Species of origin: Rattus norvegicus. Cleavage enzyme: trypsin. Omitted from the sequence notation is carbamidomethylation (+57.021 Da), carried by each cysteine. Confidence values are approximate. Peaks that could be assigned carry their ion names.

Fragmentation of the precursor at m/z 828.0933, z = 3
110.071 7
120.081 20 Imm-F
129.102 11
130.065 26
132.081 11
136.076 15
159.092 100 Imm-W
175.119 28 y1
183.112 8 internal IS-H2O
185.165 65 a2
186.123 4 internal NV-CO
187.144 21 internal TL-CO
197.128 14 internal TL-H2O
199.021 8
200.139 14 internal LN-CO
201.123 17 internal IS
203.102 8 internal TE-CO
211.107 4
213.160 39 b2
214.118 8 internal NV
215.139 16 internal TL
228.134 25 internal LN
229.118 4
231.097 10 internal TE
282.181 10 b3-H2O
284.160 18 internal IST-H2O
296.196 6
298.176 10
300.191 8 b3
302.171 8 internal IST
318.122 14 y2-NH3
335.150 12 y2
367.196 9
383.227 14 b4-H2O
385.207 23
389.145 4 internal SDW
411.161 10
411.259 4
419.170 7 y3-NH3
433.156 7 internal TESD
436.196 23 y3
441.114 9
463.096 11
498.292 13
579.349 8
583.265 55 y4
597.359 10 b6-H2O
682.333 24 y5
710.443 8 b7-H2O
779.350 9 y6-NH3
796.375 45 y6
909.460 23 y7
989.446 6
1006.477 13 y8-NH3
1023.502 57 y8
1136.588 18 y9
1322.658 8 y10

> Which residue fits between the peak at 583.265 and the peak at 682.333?
The spacing of 99.068 matches valine (V), whose residue mass is 99.068.

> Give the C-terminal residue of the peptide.
Arginine, written R.

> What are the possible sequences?
VISTLTITESDWLNLNVFTCR
ID confidence: 0.99

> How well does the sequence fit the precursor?
Error in ppm: +0.3 (calculated m/z 828.0931).

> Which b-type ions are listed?
b2 and b3.

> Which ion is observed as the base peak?
m/z 159.092 = Imm-W; the immonium ion of tryptophan.